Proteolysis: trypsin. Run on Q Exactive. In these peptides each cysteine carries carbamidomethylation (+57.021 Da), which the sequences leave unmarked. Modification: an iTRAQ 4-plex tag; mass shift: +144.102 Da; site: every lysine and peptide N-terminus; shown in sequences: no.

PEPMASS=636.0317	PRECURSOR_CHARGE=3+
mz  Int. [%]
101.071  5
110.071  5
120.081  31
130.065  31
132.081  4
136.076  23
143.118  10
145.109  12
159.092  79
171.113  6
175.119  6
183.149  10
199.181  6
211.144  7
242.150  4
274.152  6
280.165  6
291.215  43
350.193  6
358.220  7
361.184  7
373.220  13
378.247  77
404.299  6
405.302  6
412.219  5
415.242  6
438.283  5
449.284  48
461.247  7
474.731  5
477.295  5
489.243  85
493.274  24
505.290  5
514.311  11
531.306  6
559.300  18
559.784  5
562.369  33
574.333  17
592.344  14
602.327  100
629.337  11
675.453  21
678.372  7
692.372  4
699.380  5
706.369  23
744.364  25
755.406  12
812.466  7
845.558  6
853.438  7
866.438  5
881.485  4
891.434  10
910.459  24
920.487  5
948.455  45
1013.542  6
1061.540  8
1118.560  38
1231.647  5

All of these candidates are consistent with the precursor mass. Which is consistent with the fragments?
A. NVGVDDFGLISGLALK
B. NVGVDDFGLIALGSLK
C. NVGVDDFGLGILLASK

Answer: C
The matched b and y ions number 11 for A, 11 for B and 16 for C.

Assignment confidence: confident
Ions assigned:
- 378.25: y2
- 449.28: y3
- 948.46: b8
- 291.22: y1
- 1118.56: b10
- 562.37: y4
- 120.08: immonium F
- 744.36: b6
- 675.45: y5
- 145.11: tag ion
- 629.34: b5
- 514.31: b4
- 891.43: b7
- 1061.54: b9
- 358.22: b2
- 845.56: y7
- 415.24: b3
- 1231.65: b11